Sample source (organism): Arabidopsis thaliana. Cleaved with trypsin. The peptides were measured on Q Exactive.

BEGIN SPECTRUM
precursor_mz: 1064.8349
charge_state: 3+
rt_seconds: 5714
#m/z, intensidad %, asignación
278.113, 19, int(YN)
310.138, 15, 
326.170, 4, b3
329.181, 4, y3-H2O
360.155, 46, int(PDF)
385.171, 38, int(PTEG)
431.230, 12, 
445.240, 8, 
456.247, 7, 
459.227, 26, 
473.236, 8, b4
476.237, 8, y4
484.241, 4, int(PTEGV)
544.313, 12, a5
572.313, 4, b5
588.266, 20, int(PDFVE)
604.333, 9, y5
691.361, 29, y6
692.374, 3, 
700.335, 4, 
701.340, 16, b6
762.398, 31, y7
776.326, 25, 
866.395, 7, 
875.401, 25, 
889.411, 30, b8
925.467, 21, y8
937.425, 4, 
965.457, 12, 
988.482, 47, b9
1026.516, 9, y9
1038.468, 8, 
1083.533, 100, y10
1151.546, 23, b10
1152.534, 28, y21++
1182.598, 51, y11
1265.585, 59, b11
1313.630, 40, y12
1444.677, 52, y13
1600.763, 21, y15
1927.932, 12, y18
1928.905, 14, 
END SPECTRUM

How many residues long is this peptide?
Residue count: 29.

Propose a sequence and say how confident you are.
IPDFVEGMVYNPTEGVMMVGTYASKEEAK
Assignment confidence: near certain, 99%

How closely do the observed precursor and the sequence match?
Taking 1064.8361 as the calculated m/z, the error equals -1.1 ppm.

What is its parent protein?
Delta(24)-sterol reductase (DIM, Q39085), residues 268 to 296.

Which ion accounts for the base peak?
For m/z 1083.533, the assignment is y10: the last 10 residues (GTYASKEEAK), charge 1+.

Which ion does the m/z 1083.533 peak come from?
Peak at m/z 1083.533, assigned y10: the last 10 residues (GTYASKEEAK), charge 1+.